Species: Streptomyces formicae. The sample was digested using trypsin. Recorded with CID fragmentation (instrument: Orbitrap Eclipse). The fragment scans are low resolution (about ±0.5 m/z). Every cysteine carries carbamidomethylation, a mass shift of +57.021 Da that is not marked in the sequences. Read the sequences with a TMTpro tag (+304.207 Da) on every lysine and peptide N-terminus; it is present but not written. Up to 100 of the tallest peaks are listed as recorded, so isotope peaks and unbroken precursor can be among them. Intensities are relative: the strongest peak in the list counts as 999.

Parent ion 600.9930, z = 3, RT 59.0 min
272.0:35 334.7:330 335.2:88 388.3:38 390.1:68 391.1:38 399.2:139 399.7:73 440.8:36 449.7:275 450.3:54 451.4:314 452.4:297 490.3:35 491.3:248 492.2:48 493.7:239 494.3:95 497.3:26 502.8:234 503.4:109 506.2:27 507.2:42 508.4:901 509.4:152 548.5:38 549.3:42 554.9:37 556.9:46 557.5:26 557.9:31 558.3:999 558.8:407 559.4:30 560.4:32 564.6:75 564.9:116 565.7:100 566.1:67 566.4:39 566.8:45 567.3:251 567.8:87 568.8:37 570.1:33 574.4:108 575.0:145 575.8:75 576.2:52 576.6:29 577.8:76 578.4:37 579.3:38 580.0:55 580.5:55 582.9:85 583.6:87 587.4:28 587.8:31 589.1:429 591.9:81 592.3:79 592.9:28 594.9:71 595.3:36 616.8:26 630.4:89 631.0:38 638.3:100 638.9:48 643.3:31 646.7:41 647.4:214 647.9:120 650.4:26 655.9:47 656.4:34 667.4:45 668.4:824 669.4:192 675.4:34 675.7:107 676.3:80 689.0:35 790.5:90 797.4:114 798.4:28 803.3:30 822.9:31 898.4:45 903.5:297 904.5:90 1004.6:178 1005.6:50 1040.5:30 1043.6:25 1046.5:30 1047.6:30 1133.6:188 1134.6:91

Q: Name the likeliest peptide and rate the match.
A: {"SVPSDLTECGK": 0.99}

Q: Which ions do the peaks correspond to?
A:
| m/z | ion |
|---|---|
| 451.4 | y1 +K |
| 508.4 | y2 +G |
| 668.4 | y3 +C |
| 334.7 | y3^2 |
| 797.4 | y4 +E |
| 399.2 | y4^2 |
| 898.4 | y5 +T |
| 449.7 | y5^2 |
| 655.9 | y9^2 |
| 491.3 | b2 +SV |
| 675.4 | b4 +PS |
| 790.5 | b5 +D |
| 903.5 | b6 +L |
| 1004.6 | b7 +T |
| 502.8 | b7^2 |
| 1133.6 | b8 +E |
| 567.3 | b8^2 |
| 675.7 | b10^2 +CG |
| 490.3 | y2-18 |
| 650.4 | y3-18 |
| 558.3 | b8-18^2 |
| 560.4 | a3 |
| 492.2 | b2 iso1 |
| 509.4 | y2 iso1 |
| 669.4 | y3 iso1 |
| 798.4 | y4 iso1 |
| 904.5 | b6 iso1 |
| 1005.6 | b7 iso1 |
| 1134.6 | b8 iso1 |

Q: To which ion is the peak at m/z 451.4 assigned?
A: Identity of m/z 451.4: y1 - the last residue (K), charge 1+.

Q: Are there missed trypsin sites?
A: None were missed.